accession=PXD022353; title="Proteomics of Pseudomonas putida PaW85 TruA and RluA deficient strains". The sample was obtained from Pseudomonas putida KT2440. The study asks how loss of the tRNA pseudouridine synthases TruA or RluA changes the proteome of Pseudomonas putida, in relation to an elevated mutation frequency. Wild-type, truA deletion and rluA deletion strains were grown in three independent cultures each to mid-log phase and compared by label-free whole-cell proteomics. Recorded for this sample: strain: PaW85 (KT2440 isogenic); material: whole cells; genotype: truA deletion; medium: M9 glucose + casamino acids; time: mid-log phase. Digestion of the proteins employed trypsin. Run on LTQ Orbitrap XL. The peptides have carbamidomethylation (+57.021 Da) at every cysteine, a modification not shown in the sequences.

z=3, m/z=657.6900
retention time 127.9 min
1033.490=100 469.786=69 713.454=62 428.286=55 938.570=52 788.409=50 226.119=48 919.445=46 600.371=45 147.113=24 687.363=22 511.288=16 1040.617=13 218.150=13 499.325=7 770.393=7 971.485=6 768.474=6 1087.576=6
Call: RLQASMTMNPQLTAPIAK 99%
Mods: none
Elemental formula: C84H147N25O25S2
Calculated mass: 1970.0441 Da
Precursor mass error: +2.0 ppm
Explained intensity: 95%
Order not fixed by the main ion series: R1-M6, P10-Q11, P15-I16
Peak annotations: 147.11 is y1, 218.15 is y2, 226.12 is internal PQ, 428.29 is y4, 469.79 is y9++, 499.33 is y5, 511.29 is internal PQLTA, 600.37 is y6, 687.36 is b6, 713.45 is y7, 770.39 is b7-H2O, 788.41 is b7, 919.45 is b8, 938.57 is y9, 1033.49 is b9